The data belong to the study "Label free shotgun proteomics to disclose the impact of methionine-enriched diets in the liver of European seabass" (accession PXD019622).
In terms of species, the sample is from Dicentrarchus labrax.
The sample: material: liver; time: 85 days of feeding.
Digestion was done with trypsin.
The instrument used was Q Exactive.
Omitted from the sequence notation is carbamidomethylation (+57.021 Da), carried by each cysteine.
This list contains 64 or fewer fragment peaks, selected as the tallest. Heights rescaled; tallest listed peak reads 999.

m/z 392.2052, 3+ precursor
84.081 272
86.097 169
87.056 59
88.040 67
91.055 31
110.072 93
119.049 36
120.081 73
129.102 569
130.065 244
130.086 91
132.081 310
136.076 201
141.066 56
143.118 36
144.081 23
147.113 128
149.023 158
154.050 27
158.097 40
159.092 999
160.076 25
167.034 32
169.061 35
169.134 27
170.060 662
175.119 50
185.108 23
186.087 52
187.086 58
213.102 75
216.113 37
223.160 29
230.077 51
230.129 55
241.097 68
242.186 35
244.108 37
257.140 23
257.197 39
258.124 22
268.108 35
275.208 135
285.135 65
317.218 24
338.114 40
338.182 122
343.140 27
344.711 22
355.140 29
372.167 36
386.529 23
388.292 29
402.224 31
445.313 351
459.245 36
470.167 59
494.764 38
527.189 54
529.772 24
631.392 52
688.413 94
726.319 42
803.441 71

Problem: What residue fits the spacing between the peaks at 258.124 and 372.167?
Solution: A residue mass of 114.043, that of asparagine (N), matches the observed gap of 114.043.

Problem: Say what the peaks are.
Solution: 147.113 = y(1) +K | 275.208 = y(2) +K | 388.292 = y(3) +L | 445.313 = y(4) +G | 223.160 = y(4)++ | 631.392 = y(5) +W | 688.413 = y(6) +G | 344.711 = y(6)++ | 803.441 = y(7) +D | 402.224 = y(7)++ | 459.245 = y(8)++ +N | 494.764 = y(9)++ +A | 258.124 = b(2) +WA | 372.167 = b(3) +N | 129.102 = y(1)-H2O | 130.086 = y(1)-NH3 | 257.197 = y(2)-H2O | 355.140 = b(3)-NH3 | 470.167 = b(4)-NH3 | 527.189 = b(5)-NH3 | 230.129 = a(2) | 386.529 = p-NH3+++ | 84.081 = Imm-K-NH3 | 86.097 = Imm-L/I | 87.056 = Imm-N | 88.040 = Imm-D | 159.092 = Imm-W

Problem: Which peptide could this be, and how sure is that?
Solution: {"WANDGWGLKK": "confident, 99%"}

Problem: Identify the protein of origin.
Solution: Calnexin (canx, A0A8C4NQV1), residues 471 to 480.

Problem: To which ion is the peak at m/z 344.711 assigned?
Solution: m/z 344.711: y(6)++, the last 6 residues (GWGLKK), charge 2+.

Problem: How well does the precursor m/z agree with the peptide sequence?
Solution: The m/z calculates to 392.2050, so the error is +0.6 ppm.